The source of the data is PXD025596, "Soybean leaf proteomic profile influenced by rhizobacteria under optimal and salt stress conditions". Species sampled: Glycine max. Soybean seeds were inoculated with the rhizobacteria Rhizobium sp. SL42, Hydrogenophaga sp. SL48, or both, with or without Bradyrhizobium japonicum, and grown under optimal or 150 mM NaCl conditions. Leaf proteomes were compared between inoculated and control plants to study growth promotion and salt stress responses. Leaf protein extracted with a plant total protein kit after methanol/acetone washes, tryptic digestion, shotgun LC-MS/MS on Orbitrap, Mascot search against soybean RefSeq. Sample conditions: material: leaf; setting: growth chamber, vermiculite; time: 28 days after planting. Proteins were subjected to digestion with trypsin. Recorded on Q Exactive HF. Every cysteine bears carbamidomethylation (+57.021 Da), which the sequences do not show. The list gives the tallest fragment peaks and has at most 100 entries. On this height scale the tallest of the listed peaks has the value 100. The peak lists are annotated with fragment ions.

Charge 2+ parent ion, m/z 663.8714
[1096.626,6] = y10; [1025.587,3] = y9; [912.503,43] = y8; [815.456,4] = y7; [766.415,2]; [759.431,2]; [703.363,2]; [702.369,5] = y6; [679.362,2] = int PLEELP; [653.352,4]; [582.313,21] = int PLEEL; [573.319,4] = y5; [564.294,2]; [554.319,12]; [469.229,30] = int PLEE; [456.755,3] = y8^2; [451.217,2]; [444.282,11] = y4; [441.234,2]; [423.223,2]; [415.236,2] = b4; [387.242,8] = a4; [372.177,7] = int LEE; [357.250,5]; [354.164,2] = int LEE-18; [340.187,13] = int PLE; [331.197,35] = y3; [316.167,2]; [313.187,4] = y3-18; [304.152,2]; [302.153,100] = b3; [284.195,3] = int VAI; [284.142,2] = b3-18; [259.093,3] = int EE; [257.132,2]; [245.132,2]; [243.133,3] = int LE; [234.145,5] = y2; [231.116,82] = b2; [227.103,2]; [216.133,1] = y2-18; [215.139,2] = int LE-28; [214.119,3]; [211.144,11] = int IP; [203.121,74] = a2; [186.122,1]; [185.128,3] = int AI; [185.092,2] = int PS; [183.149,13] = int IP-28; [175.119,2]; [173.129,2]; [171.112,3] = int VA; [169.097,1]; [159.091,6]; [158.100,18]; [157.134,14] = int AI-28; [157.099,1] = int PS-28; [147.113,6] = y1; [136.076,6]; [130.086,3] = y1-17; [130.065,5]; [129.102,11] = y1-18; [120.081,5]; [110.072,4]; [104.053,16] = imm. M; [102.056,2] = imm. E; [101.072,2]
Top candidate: MVAIPLEELPSK (99%)
Formula: C60H103N13O18S
Calculated monoisotopic mass: 1325.7265 Da
Mass error: +1.3 ppm
Matched intensity: 85%
Bonds covered: 10 of 11
Protein match: Extracellular Ca2+ sensing receptor (cas, B0FPA3)
Species: Glycine max
Observed mass: 1325.728 Da